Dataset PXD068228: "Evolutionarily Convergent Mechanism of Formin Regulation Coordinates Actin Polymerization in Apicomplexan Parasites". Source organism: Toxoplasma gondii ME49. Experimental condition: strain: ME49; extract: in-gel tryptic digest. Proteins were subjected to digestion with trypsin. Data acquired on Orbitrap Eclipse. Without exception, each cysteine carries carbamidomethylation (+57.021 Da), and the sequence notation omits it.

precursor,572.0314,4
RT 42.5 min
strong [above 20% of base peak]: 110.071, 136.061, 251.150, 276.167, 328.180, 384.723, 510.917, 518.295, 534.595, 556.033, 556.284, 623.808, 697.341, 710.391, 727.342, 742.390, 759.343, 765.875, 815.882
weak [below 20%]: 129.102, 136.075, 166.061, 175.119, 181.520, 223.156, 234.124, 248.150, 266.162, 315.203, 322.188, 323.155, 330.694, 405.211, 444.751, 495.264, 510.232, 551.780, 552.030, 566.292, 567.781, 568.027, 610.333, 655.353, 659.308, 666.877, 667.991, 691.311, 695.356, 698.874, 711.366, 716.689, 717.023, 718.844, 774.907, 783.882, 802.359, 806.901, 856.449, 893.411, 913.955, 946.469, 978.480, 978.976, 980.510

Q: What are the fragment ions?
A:
175.119,y1
276.167,y2
405.211,y3
518.295,y4
655.353,y5
328.180,y5++
384.723,y6++
980.510,y8
698.874,y11++
742.390,y12++
495.264,y12+++
716.689,y17+++
266.162,b2
510.232,b4
759.343,b12++
815.882,b13++
666.877,y11-CH4SO++
710.391,y12-CH4SO++
248.150,b2-H2O
556.033,precursor-CH4SO++++
110.071,Imm-H
136.075,Imm-Y
556.284,precursor-CH4SO++++ isotope
717.023,y17+++ isotope

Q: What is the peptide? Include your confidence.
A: HKEDYESLM(ox)RPDLHLETR
Probability: 0.99

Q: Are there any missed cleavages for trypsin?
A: Yes, 1; the enzyme did not cut after K2.

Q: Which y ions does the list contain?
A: y1, y2, y3, y4, y5, y6, y8, y11, y12 and y17.